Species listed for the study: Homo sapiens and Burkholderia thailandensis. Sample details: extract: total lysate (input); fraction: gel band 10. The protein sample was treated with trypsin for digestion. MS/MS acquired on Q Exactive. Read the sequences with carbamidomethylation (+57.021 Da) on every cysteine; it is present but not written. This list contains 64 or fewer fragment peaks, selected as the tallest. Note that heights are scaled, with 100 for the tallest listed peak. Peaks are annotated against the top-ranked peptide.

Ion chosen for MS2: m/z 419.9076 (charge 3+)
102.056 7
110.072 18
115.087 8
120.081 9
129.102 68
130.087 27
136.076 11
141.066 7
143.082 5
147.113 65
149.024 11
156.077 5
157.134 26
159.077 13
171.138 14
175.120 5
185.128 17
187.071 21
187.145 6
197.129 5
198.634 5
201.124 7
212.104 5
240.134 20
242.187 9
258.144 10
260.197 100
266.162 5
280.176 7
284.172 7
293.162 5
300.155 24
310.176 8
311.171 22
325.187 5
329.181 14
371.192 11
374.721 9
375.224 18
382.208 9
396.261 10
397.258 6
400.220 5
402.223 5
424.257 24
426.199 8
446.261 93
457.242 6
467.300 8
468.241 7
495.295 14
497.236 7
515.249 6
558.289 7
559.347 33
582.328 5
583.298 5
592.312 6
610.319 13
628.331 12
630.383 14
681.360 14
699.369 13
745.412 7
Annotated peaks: {"y(1) +K": 147.113, "y(2) +I": 260.197, "y(3) +D": 375.224, "y(4) +A": 446.261, "y(5) +I": 559.347, "y(5)^2+": 280.176, "y(6) +A": 630.383, "y(7) +D": 745.412, "b(2) +EK": 258.144, "b(3) +A": 329.181, "b(6) +IAD": 628.331, "b(7) +A": 699.369, "y(1)-H2O": 129.102, "y(1)-NH3": 130.087, "y(2)-H2O": 242.187, "b(2)-H2O": 240.134, "b(3)-H2O": 311.171, "b(4)-H2O": 424.257, "b(5)-H2O": 495.295, "b(6)-H2O": 610.319, "b(7)-H2O": 681.360, "a(1)": 102.056, "AI-CO internal": 157.134, "AD-CO internal": 159.077, "AI internal": 185.128, "AD internal": 187.071, "IAD internal": 300.155, "AIAD internal": 371.192}
Leading candidate: EKAIADAIADIK, high
Modifications: none; Monoisotopic mass: 1256.6976 Da; Matched intensity: 73%; Bonds covered: 9 of 11; Source protein: H-NS histone family protein (BTH_II2207, Q2T354); Protein positions: 23-34; Taxon: Burkholderia thailandensis; Neutral mass: 1256.701 Da